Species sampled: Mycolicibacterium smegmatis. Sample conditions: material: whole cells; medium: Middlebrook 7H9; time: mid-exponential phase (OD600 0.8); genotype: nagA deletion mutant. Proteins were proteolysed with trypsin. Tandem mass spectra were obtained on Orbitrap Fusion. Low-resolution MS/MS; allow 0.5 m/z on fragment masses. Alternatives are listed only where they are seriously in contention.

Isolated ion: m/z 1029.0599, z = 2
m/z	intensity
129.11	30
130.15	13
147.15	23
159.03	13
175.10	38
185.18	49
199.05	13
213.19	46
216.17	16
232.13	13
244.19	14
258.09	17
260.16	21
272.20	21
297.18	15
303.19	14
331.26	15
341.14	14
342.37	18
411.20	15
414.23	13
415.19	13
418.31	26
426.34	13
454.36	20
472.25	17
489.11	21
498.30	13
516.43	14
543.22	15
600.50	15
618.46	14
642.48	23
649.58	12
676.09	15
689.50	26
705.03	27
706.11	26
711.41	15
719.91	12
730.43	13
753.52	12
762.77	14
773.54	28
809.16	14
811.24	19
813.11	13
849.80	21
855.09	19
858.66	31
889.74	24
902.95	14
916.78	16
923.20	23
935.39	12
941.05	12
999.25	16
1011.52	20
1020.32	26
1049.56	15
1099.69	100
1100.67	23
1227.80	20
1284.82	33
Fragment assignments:
ion	m/z
y1 +K	147.15
y2 +I	260.16
y3 +A	331.26
y4 +S	418.31
y6 +EA	618.46
y7 +A	689.50
y11	1099.69
y12 +K	1227.80
y13 +G	1284.82
y17++	858.66
y18++ +E	923.20
b2 +VI	213.19
b3 +E	342.37
b5 +SS	516.43
b7 +QE	773.54
y1-H2O	129.11
b4-H2O	411.20
b5-H2O	498.30
a2	185.18
parent-H2O++	1020.32
y11 iso1	1100.67
Proposed peptide: VIESSQEGKPISLAEASAIK
Est. probability: 0.99
Modifications: none; Formula: C89H153N23O32; Calculated mass: 2056.1052 Da; Error: +0.0 ppm; Share of listed intensity explained: 45%; Residues the ladder does not order: V1-I2, Q6-E7, P10-L13, E15-A16